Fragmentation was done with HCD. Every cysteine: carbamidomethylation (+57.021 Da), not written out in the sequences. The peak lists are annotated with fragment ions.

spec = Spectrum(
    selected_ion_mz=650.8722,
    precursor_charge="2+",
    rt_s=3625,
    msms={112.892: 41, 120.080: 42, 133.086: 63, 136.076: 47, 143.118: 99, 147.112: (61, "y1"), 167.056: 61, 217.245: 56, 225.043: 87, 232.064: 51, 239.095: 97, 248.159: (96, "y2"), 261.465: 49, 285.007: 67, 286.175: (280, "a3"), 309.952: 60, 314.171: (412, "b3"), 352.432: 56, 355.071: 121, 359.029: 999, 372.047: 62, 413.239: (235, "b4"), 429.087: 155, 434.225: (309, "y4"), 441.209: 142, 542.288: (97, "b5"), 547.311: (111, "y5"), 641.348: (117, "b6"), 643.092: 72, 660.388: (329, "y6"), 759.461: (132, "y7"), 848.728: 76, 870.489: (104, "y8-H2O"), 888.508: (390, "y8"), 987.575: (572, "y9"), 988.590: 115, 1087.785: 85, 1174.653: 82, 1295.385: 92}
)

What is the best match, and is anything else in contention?
[Acetyl]-TGIVEVILGETK
How sure: almost certain

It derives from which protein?
Tribbles homolog 1 (TRIB1, Q96RU8), residues 144 to 155.